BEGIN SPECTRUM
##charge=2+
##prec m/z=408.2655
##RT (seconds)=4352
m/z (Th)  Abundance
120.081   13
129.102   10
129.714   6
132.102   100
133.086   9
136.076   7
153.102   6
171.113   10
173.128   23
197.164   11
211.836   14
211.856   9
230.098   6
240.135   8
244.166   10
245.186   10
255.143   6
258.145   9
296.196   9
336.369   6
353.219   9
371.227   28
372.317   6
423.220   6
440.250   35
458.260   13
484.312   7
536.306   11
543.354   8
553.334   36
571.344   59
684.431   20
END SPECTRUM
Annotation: y1 = 132.102, b2-18 = 240.135, y2 = 245.186, b2 = 258.145, b3-18 = 353.219, b3 = 371.227, b4 = 484.312, a5 = 543.354, b5-18 = 553.334, b5 = 571.344, b6 = 684.431
Match: KELISLI
Estimated probability: 70%
Also possible: KEILSLL, 15%; KEIISLL, 5%; KEILSII, 5%
Leucine and isoleucine cannot be told apart here.

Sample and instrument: Taxon: Clostridioides difficile 630. Sample conditions: strain: 630; material: spores; extract: total spore proteins, urea 8 M. Proteins were cut into peptides with trypsin. Instrument: Q Exactive HF, HCD.